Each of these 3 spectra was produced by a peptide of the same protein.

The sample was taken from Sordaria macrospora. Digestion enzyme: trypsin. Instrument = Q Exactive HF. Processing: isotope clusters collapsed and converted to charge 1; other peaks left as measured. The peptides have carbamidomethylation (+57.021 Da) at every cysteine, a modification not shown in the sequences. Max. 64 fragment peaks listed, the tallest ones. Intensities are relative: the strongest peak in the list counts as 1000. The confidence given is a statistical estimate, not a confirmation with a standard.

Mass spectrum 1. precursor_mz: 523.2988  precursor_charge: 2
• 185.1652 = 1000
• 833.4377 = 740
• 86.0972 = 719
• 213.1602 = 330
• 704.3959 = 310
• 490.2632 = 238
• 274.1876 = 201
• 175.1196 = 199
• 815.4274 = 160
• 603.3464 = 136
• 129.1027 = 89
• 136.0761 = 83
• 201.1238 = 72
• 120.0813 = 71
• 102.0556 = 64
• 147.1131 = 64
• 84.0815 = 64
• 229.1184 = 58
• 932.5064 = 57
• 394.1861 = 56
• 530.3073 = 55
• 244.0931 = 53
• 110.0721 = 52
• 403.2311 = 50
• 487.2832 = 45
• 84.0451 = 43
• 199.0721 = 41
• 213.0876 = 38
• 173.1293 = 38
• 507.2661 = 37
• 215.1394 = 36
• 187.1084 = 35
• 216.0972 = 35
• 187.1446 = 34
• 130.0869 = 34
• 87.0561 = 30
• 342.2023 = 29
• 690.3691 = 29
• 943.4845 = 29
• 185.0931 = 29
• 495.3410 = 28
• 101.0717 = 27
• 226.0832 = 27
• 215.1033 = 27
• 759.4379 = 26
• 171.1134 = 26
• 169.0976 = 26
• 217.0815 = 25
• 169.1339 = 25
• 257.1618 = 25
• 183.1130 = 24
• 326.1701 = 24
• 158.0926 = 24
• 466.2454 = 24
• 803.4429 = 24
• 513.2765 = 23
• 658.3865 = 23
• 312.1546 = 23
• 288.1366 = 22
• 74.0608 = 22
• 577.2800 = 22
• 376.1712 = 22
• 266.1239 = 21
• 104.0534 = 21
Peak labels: Imm-T 74.06, Imm-E-H2O 84.05, Imm-L/I 86.10, Imm-E 102.06, y1-NH3 158.09, int LS-CO 173.13, y1 175.12, int LS-H2O 183.11, a2 185.17, int TL-CO 187.14, int SE-H2O 199.07, int LS 201.12, b2 213.16, int TL 215.14, int SE 217.08, int VE 229.12, y2-NH3 257.16, y2 274.19, b3 342.20, y3 403.23, y4 490.26, y5 603.35, y6 704.40, y7-H2O 815.43, y7 833.44, y8 932.51
Shortlist: {"LVETLSEVR": "99%"}

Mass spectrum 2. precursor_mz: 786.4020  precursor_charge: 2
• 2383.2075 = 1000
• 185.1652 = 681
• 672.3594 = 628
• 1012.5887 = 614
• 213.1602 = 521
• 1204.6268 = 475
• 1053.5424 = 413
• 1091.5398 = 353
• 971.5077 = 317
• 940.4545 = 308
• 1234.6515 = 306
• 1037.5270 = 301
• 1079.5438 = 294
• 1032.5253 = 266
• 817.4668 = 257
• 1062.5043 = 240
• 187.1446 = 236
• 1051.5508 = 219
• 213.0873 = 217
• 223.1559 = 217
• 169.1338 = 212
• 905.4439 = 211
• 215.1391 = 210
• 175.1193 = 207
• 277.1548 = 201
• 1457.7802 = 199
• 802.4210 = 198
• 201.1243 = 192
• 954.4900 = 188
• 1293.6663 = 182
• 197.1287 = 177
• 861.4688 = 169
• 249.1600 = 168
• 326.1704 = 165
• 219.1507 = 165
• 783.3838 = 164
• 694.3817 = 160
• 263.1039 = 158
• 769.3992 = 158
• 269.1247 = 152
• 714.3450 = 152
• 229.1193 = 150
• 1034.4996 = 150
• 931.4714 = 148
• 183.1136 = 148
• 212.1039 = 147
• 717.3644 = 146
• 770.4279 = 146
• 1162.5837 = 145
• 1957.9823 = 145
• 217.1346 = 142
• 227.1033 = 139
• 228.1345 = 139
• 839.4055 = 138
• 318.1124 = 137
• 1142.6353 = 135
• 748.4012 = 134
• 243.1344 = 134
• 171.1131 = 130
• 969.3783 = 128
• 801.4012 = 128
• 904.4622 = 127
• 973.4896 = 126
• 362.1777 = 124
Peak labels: y1 175.12, b2 212.10, b3 269.12, y12-NH3^2 672.36, y6 748.40, y9 1091.54, y10 1204.63, y13 1457.78
Shortlist: {"NPGVLDDLTMEVLR": "99%"}

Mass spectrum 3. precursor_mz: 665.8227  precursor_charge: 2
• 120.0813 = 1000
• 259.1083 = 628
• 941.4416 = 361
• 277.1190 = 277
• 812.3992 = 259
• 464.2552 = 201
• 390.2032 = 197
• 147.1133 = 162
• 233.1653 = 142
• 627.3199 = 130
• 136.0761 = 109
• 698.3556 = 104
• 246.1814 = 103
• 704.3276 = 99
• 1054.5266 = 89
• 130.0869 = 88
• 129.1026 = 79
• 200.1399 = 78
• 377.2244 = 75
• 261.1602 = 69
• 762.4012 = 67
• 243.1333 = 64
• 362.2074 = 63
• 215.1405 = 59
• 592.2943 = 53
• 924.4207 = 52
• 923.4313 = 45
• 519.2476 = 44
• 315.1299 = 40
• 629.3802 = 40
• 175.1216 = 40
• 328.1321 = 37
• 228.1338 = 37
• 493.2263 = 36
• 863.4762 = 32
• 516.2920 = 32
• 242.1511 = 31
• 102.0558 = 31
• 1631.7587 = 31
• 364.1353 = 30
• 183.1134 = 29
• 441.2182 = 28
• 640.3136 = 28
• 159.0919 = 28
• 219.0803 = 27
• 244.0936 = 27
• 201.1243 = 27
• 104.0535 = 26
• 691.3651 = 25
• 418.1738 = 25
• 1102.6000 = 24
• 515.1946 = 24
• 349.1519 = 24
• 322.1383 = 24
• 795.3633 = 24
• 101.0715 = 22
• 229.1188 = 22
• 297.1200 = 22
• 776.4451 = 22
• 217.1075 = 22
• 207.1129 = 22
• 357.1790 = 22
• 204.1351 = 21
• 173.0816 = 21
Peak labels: a1 102.06, Imm-M 104.05, Imm-F 120.08, y1-H2O 129.10, y1-NH3 130.09, Imm-Y 136.08, y1 147.11, int LE-CO 215.14, int SM 219.08, int FL-CO 233.17, int LE 243.13, int EN 244.09, y2 246.18, b2-H2O 259.11, int FL 261.16, b2 277.12, int ENA-H2O 297.12, int ENA 315.13, int AYS 322.14, int NAY 349.15, int LEN 357.18, a3 362.21, y3 377.22, b3 390.20, y4 464.26, b4 519.25, y10-H2O^2 592.29, y5 627.32, y6 698.36, b6 704.33, y7 812.40, y8-H2O 923.43, y8-NH3 924.42, y8 941.44, y9 1054.53
Shortlist: {"[Acetyl]-SFLENAYSMVK": "99%"}

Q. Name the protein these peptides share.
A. Coatomer subunit beta (SMACR_07343, A0A8S8ZH61).

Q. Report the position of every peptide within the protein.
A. SFLENAYSMVK (2-12), NPGVLDDLTMEVLR (311-324), LVETLSEVR (438-446).

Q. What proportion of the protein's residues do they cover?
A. covered=34; length=957 residues; coverage=4%